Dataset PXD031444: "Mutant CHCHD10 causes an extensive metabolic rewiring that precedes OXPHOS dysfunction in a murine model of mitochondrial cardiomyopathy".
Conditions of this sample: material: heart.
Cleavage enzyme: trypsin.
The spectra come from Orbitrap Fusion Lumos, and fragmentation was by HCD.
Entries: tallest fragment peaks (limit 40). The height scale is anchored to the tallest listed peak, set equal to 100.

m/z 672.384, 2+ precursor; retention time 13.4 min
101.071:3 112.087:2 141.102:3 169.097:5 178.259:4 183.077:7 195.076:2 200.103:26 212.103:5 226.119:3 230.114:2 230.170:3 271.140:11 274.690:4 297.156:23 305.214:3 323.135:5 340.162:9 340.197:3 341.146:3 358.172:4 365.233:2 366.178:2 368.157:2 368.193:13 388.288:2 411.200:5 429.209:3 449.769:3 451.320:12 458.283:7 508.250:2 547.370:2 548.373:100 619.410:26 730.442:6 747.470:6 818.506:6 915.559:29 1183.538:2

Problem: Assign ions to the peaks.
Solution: 451.320: y1; 548.373: y2; 619.410: y3; 747.470: y4; 818.506: y5; 915.559: y6; 458.283: y6^2+; 200.103: b2; 271.140: b3; 358.172: b4; 429.209: b5; 730.442: y4-17; 449.769: y6-17^2+; 183.077: b2-17; 340.162: b4-18; 341.146: b4-17; 411.200: b5-18; 508.250: b6-18; 141.102: int. AP-28; 169.097: int. AP; 212.103: int. ASA-18; 230.114: int. ASA; 297.156: int. PAQ; 368.193: int. APAQ; 101.071: imm. Q; 305.214: tag ion

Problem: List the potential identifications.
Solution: AQASAPAQAPK[TMTpro] 99%

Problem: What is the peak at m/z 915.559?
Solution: m/z 915.559 is identified as y6, representing the last 6 residues (PAQAPK), charge 1+.

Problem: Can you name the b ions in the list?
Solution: b2, b3, b4 and b5.

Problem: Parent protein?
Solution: Large ribosomal subunit protein eL29 (Rpl29, P47915), residues 135 to 145.

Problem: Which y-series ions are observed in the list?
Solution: y1, y2, y3, y4, y5 and y6.